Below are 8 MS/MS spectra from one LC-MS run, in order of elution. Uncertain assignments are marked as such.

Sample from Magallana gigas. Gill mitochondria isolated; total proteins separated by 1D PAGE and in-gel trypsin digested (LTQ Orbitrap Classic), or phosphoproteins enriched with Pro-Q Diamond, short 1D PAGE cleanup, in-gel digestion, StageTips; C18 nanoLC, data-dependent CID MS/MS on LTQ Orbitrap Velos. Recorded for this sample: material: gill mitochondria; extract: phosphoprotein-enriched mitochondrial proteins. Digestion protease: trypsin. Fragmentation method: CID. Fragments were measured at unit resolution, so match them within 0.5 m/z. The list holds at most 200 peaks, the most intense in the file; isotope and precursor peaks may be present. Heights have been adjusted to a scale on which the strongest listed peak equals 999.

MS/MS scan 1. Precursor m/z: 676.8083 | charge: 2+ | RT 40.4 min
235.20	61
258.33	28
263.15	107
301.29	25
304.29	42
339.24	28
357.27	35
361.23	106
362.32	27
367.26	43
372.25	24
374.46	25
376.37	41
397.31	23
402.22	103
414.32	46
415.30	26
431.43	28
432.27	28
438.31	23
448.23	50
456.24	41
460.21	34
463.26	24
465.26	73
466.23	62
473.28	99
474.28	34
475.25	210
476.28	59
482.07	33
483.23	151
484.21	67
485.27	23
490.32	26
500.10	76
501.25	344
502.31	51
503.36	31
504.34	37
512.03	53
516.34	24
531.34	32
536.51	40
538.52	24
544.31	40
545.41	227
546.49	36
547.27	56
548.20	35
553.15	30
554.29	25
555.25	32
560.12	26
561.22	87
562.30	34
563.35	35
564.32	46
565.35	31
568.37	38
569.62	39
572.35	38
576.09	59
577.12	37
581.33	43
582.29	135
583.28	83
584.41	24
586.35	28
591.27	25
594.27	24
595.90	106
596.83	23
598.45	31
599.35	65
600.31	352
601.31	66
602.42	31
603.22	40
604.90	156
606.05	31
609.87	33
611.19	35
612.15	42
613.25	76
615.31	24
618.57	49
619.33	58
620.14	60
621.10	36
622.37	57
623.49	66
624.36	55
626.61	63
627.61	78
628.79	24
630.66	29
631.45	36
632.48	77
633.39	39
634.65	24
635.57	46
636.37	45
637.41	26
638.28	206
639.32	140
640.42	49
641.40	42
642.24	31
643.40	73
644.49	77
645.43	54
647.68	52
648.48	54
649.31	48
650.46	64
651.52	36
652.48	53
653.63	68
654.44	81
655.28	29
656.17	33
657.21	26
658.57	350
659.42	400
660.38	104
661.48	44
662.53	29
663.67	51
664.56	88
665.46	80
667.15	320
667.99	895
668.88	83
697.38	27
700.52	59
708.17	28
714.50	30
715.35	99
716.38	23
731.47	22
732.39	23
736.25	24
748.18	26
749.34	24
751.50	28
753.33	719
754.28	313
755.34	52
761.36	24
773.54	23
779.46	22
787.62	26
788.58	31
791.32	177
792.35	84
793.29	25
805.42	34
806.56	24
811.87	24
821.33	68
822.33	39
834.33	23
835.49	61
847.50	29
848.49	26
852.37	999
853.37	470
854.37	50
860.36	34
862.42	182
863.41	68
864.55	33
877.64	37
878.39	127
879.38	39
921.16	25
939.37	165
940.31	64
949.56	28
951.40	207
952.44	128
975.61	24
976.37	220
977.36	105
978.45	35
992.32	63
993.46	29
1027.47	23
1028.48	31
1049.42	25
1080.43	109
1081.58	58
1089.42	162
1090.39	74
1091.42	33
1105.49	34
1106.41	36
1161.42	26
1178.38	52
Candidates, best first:
#1 GSQQ[Deamidated]VVDYNGER (more likely than not, 70%)
#2 GSQ[Deamidated]QVVDYNGER (less likely, 30%)
Positional isomers that this scan does not fully resolve.
Labelled peaks, assuming the first:
y_3 361.23
y_3 M+1 362.32
b_4 402.22
a_5 473.28
y_4 475.25
b_5-H2O 483.23
b_5 501.25
b_5 M+1 502.31
b_6-H2O 582.29
y_10-H2O^2+ 595.90
b_6 600.31
b_6 M+1 601.31
y_10^2+ 604.90
y_5 638.28
precursor-H2O^2+ 667.99
b_7 715.35
b_7 M+1 716.38
y_6 753.33
y_6 M+1 754.28
y_7 852.37
y_7 M+1 853.37
b_8-H2O 860.36
b_8 878.39
b_8 M+1 879.38
y_8 951.40
y_8 M+1 952.44
b_10 1049.42
y_9 1080.43
y_9 M+1 1081.58

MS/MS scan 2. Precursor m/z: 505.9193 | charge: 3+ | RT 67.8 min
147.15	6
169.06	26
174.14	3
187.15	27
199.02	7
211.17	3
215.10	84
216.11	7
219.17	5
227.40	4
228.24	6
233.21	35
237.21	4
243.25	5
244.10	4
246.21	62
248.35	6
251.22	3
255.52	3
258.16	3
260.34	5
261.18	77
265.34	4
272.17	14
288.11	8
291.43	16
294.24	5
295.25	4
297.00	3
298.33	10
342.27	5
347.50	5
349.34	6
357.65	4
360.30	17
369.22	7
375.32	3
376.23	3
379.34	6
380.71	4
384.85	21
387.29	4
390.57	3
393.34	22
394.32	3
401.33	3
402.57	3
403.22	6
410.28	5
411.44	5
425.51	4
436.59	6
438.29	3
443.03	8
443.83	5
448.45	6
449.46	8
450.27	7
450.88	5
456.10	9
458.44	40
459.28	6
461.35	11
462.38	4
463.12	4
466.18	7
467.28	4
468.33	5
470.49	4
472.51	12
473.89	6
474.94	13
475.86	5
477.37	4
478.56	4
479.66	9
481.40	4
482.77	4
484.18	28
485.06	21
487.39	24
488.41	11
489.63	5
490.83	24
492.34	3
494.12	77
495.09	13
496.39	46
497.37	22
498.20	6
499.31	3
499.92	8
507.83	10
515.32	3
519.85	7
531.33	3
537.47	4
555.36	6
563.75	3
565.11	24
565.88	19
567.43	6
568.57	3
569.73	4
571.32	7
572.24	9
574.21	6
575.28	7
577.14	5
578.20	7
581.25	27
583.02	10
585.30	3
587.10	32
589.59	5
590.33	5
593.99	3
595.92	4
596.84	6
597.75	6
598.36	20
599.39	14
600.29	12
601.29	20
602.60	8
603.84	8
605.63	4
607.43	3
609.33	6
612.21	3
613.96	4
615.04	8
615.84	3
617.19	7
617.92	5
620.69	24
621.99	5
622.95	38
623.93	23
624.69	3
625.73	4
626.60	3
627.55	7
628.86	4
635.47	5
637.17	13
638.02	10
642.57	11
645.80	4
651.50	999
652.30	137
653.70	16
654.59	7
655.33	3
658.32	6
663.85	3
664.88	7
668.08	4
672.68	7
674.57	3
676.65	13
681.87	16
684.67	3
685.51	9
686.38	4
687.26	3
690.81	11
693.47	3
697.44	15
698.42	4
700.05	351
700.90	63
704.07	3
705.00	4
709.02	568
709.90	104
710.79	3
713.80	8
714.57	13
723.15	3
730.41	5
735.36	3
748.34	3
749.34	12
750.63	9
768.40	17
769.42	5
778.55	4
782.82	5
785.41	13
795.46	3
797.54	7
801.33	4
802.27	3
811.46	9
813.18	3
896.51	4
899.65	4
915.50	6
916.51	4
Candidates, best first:
#1 VDGN[Deamidated]DVFAVHNVTK (highly likely, 90%)
Formula: C66H102N18O23; Calculated monoisotopic mass: 1514.7365 Da; Precursor mass error: -0.3 ppm; Intensity explained: 54%; Backbone bonds with an ion: 6 of 13
Labelled peaks:
a_2 187.15
b_2 215.10
y_7^2+ 384.85
y_8^2+ 458.44
b_5-H2O 484.18
y_5-NH3 581.25
y_5 598.36
y_11^2+ 622.95
y_12^2+ 651.50
y_13-H2O^2+ 700.05
y_13^2+ 709.02

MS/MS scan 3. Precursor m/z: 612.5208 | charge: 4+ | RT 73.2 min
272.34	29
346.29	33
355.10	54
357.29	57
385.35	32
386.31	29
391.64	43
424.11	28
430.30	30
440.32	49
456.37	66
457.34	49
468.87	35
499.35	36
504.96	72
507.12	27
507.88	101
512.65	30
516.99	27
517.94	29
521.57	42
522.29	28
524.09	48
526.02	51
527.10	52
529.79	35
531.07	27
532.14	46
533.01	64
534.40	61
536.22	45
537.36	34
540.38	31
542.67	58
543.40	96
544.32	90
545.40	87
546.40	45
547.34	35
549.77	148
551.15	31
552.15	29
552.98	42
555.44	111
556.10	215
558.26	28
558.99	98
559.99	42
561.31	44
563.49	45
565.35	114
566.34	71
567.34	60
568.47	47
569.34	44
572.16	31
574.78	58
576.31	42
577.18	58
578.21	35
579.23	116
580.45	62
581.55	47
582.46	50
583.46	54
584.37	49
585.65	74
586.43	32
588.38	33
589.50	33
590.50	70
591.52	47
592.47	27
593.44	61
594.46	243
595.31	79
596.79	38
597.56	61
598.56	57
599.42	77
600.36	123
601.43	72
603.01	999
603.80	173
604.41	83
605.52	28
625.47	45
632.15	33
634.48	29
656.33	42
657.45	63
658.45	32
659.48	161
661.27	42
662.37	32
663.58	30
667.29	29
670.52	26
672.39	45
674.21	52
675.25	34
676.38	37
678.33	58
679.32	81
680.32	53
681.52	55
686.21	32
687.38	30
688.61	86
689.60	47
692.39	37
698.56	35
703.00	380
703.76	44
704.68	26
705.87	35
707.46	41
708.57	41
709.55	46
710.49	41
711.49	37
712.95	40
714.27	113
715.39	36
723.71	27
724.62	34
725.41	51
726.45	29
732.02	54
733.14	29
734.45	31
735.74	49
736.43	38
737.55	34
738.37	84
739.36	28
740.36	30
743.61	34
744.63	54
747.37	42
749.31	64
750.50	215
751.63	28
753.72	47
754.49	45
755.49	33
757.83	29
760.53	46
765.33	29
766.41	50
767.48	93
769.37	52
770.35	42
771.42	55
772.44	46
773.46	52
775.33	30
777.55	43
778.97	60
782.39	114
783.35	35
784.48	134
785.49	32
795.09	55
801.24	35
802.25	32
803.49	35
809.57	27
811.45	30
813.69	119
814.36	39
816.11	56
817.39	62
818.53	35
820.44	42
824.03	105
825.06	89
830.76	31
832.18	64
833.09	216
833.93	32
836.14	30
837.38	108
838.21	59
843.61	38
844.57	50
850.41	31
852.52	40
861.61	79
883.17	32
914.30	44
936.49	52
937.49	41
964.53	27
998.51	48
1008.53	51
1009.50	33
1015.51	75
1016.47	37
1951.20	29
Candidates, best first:
#1 KFEC[Carbamidomethyl]C[Carbamidomethyl]GPYSLDEDGEDLRGAK isolated at M+1 (almost certain, 99%)
Formula: C102H156N28O38S2; Calculated monoisotopic mass: 2445.0577 Da; Intensity explained: 22%; Backbone bonds with an ion: 8 of 20
Labelled peaks:
y_15-H2O^3+ 549.77
b_4 565.35
y_11^2+ 603.01
y_6 659.48
b_11^2+ 679.32
y_13^2+ 703.00
b_5 725.41
b_5 M+1 726.45
b_20^3+ or y_20-H2O^3+ 767.48
b_6 782.39
b_6 M+1 783.35
y_14^2+ 784.48
y_15-H2O^2+ 824.03
y_15^2+ 833.09

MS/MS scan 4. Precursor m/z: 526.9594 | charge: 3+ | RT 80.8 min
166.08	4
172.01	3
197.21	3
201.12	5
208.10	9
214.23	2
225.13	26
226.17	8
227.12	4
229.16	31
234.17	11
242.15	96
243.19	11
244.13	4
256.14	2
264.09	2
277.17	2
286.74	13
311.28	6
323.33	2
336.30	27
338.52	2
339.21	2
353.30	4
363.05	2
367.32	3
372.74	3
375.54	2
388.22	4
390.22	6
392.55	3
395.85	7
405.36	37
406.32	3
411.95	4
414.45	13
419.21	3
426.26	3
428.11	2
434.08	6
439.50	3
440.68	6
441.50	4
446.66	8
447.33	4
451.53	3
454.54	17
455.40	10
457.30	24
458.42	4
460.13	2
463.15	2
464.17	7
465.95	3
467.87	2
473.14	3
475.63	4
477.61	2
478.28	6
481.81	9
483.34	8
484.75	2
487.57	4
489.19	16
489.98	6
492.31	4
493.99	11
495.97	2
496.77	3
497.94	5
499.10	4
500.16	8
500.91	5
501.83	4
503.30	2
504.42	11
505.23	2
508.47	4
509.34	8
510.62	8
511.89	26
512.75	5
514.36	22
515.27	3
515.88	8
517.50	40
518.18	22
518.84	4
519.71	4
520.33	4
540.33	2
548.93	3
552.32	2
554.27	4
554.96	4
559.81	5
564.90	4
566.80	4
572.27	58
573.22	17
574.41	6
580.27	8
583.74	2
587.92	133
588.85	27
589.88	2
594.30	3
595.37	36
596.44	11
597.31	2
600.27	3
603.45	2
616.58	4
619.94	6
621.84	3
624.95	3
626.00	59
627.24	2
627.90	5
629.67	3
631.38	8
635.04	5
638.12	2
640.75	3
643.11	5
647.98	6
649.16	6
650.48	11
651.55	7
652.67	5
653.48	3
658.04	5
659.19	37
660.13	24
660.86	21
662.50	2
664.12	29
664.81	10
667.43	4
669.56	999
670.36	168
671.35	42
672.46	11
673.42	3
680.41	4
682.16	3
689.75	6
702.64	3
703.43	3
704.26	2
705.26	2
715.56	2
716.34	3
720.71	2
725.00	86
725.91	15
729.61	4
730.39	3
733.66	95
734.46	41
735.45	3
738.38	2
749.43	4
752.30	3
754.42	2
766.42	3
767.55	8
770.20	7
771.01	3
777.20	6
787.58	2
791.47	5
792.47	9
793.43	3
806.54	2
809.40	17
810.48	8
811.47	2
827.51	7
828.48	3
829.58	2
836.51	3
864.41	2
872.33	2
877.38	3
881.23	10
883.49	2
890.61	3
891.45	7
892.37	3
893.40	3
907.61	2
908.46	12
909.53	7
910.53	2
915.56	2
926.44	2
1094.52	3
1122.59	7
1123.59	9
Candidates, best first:
#1 IQYFTVGVVN[Deamidated]GRPK (almost certain, 99%)
Formula: C73H115N19O20; Calculated monoisotopic mass: 1577.8566 Da; Precursor mass error: -0.1 ppm; Intensity explained: 50%; Backbone bonds with an ion: 7 of 13
Labelled peaks:
b_2-NH3 225.13
y_4^2+ 229.16
b_2 242.15
y_6^2+ 336.30
y_4 457.30
y_4 M+1 458.42
y_10^2+ 514.36
y_5 572.27
y_5 M+1 573.22
y_11^2+ 587.92
y_12^2+ 669.56
y_13^2+ 733.66

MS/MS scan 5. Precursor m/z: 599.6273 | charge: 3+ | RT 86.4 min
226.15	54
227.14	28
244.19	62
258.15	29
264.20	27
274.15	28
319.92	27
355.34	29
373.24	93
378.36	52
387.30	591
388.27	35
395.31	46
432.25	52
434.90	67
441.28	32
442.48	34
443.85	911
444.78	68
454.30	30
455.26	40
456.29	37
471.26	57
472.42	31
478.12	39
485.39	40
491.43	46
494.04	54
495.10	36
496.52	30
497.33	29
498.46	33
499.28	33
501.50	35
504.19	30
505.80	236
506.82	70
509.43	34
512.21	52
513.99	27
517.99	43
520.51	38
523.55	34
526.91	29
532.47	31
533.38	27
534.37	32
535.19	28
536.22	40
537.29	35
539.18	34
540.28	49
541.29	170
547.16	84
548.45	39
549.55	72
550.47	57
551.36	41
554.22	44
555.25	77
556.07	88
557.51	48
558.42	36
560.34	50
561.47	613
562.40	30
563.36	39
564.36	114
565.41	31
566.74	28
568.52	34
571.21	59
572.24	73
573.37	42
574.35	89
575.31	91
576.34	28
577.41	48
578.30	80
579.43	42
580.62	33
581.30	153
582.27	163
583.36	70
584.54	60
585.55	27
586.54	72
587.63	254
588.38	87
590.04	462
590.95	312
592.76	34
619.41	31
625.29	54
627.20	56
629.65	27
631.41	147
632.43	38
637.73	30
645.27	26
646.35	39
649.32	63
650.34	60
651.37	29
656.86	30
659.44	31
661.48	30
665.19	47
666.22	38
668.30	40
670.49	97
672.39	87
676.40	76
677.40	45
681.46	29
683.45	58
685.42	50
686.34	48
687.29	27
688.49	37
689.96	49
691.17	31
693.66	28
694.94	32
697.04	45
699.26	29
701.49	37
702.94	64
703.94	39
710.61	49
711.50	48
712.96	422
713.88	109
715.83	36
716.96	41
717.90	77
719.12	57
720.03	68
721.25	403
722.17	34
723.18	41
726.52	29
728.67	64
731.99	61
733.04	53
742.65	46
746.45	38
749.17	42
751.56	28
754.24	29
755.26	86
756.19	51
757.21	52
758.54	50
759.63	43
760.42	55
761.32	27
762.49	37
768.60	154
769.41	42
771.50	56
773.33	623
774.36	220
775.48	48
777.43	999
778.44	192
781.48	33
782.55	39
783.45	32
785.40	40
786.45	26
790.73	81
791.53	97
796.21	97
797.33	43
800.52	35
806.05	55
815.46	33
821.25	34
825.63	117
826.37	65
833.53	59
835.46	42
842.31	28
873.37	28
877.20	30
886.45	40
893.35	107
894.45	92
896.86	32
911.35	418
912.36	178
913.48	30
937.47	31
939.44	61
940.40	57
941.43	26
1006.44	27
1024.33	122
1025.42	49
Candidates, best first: unidentified

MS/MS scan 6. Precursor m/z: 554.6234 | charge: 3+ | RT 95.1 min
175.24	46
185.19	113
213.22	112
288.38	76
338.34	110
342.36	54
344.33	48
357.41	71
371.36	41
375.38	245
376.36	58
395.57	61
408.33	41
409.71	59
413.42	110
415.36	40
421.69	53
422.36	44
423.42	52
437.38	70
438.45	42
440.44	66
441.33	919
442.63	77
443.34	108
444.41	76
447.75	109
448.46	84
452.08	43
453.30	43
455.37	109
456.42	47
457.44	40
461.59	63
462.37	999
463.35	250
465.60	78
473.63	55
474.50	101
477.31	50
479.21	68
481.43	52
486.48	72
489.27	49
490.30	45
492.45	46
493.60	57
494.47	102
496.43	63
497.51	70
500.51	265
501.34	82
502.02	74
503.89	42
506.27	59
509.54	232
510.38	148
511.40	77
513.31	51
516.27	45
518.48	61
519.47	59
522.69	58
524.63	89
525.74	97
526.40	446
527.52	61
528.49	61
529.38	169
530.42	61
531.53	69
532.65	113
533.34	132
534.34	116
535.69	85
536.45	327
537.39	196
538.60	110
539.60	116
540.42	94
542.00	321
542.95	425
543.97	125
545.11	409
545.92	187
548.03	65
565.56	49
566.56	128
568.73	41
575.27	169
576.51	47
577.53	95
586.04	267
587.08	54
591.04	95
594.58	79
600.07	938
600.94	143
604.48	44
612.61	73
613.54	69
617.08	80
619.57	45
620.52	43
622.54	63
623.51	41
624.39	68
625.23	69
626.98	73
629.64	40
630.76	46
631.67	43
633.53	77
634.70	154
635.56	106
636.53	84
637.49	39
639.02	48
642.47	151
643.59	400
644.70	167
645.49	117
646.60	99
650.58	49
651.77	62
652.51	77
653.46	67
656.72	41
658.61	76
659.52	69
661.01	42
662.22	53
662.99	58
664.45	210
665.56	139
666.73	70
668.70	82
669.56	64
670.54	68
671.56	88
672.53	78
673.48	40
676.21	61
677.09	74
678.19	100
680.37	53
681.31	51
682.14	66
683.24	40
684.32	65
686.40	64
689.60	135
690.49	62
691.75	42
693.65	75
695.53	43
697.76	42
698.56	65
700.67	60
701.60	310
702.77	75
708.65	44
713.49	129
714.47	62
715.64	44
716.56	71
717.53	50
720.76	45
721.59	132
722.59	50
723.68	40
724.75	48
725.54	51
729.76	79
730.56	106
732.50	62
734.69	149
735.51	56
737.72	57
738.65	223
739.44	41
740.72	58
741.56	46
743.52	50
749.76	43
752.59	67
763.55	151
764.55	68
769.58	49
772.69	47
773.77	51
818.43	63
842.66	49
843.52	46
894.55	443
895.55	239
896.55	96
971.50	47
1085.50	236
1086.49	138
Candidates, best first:
#1 LADAGTLAEENISSIR isolated at M+2 (almost certain, 99%)
Formula: C69H118N20O27; Calculated monoisotopic mass: 1658.8475 Da; Intensity explained: 23%; Backbone bonds with an ion: 10 of 15
Labelled peaks:
y_1 175.24
b_2 185.19
b_4 371.36
y_3 375.38
y_3 M+1 376.36
y_4 462.37
y_4 M+1 463.35
y_8^2+ 474.50
b_6 529.38
b_6 M+1 530.42
y_10^2+ 566.56
y_5 575.27
b_12-H2O^2+ 591.04
b_12^2+ 600.07
b_7 642.47
b_13^2+ 643.59
y_6 689.60
y_6 M+1 690.49
b_8 713.49
b_8 M+1 714.47
y_14^2+ 738.65
b_10 971.50
b_11 1085.50
b_11 M+1 1086.49

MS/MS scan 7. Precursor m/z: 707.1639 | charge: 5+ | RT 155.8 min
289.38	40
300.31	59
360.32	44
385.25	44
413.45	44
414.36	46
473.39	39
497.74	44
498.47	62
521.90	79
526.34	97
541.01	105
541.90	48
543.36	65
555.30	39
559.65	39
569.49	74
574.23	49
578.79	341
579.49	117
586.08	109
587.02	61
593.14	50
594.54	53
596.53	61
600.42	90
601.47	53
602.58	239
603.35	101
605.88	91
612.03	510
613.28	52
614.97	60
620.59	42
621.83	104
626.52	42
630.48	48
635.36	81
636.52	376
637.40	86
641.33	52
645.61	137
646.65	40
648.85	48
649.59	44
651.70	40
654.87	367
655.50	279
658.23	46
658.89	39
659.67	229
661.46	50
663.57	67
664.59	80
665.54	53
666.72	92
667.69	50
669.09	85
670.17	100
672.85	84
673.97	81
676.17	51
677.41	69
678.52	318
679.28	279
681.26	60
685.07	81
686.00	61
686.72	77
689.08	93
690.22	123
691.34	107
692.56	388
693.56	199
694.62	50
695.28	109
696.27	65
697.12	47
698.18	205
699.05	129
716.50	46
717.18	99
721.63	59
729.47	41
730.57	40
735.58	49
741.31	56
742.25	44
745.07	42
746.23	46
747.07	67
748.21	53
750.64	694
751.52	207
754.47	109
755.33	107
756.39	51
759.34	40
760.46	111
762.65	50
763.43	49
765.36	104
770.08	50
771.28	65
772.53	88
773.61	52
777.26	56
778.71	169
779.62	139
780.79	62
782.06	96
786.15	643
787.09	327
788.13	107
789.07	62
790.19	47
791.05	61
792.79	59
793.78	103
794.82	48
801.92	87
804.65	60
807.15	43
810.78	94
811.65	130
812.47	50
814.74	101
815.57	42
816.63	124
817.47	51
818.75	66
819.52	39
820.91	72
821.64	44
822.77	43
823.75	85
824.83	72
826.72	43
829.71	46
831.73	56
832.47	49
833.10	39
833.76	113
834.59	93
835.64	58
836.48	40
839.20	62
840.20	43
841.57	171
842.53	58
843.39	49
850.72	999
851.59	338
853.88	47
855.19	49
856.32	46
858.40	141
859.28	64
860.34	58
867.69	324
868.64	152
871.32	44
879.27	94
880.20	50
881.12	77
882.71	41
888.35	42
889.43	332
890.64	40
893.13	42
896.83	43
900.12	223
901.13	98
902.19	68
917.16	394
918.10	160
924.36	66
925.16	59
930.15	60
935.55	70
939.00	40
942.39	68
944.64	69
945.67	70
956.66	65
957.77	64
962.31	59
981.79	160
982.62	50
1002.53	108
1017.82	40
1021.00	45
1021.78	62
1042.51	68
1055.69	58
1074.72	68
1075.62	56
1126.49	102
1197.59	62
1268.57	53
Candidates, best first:
#1 LKELC[Carbamidomethyl]PDAKH[Carbamidomethyl]ELELVEADLTKPESWEPAVK (less likely, 20%)
#2 LKE[Carbamidomethyl]LC[Carbamidomethyl]PDAKHELELVEADLTKPESWEPAVK (less likely, 10%)
#3 LKELC[Carbamidomethyl]PD[Carbamidomethyl]AKHELELVEADLTKPESWEPAVK (less likely, 10%)
#4 LKELC[Carbamidomethyl]PDAKHE[Carbamidomethyl]LELVEADLTKPESWEPAVK (less likely, 10%)
Positional isomers that this scan does not fully resolve.
Labelled peaks, assuming the first:
y_4 414.36
y_5 543.36
b_15^3+ 612.03
y_11^2+ 636.52
b_16^3+ 654.87
b_17^3+ 678.52
y_6 729.47
y_13^2+ 750.64
y_14^2+ 786.15
y_15^2+ 850.72
b_14^2+ 867.69
y_16^2+ 900.12
b_15^2+ 917.16
b_16^2+ 981.79
y_9 1042.51

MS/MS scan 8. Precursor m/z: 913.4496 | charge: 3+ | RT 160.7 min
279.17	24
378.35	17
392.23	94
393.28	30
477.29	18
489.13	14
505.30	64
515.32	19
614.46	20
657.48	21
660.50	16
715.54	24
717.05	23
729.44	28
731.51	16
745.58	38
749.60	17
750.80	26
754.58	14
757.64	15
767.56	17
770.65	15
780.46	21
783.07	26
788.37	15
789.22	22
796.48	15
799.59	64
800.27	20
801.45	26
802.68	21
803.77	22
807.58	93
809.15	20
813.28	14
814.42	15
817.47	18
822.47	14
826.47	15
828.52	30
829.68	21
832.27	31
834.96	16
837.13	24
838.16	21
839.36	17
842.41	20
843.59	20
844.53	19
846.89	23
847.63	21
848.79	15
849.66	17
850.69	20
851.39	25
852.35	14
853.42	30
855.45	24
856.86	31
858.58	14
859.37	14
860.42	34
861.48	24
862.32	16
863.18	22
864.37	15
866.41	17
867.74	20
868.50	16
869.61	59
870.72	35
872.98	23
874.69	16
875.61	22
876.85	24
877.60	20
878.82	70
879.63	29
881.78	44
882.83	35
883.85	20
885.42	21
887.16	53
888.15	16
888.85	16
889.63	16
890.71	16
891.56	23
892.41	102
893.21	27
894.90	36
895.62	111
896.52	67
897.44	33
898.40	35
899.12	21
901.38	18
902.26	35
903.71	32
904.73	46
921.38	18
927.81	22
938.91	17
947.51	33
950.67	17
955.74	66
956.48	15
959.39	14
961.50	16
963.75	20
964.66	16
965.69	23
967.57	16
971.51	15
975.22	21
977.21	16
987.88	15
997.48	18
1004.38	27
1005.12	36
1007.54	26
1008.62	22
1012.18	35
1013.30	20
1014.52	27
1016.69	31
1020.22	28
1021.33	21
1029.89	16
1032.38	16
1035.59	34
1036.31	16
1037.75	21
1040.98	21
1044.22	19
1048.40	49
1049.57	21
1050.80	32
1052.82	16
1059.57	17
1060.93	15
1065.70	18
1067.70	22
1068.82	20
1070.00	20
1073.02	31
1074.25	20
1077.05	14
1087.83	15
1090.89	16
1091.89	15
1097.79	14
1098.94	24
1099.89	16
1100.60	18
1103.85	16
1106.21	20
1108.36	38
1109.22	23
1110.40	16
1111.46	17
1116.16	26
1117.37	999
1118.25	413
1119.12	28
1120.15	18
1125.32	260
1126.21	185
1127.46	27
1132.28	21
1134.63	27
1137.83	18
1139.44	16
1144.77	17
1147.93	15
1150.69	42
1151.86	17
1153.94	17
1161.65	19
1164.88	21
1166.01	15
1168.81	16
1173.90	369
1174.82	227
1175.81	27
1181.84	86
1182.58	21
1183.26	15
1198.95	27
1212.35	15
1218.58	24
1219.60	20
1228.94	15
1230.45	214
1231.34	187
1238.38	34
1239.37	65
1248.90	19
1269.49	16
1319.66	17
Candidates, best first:
#1 M[Oxidation]MILPLIVSC[Carbamidomethyl]MITGLTSMDVHSSGK isolated at M+1 (about even, 60%)
#2 MM[Oxidation]ILPLIVSC[Carbamidomethyl]MITGLTSMDVHSSGK isolated at M+1 (less likely, 30%)
Positional isomers that this scan does not fully resolve.
Labelled peaks, assuming the first:
b_2 279.17
b_3 392.23
b_3 M+1 393.28
b_4 505.30
b_6 715.54
y_7 729.44
b_7 828.52
b_7 M+1 829.68
y_8 860.42
y_8 M+1 861.48
y_9 947.51
b_9 1014.52
y_21^2+ 1117.37
y_22^2+ 1173.90
y_12 1218.58
y_12 M+1 1219.60
y_23^2+ 1230.45